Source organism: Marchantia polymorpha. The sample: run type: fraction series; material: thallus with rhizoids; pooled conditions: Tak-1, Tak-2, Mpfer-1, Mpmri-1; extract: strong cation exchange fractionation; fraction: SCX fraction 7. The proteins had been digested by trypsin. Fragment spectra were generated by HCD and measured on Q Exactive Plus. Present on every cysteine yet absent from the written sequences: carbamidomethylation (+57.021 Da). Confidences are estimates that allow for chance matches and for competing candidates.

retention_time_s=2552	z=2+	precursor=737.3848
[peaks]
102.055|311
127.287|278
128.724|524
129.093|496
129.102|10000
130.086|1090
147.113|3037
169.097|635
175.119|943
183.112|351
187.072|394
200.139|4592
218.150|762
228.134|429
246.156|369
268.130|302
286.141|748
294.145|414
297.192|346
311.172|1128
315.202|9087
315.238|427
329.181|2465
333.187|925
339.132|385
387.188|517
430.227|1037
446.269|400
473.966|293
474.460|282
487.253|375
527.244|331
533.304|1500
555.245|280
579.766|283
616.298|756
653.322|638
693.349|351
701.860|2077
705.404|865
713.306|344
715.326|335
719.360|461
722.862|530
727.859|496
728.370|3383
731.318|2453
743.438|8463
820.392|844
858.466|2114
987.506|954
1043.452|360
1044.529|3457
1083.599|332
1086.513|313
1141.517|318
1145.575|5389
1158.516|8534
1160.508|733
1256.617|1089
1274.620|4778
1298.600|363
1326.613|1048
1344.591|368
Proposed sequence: AKETGEDPISLSAR, probability 90%
Modified residues: none
Calculated mass: 1472.7471 Da
Error: +5.4 ppm
Intensity explained: 51%
Bonds covered: 12 of 13
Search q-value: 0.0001
Precursor neutral mass: 1472.755 Da
Order not shown by the fragments: P8-I9
Peaks accounted for:
175.12 y1
246.16 y2
333.19 y3
446.27 y4
533.30 y5
743.44 y7
858.47 y8
987.51 y9
1044.53 y10
1145.58 y11
1274.62 y12
701.86 y13++
200.14 b2
329.18 b3
430.23 b4
487.25 b5
616.30 b6
731.32 b7
1256.62 y12-H2O
693.35 y13-NH3++
183.11 b2-NH3
311.17 b3-H2O
713.31 b7-H2O
728.37 precursor-H2O++
187.07 GE internal
102.06 Imm-E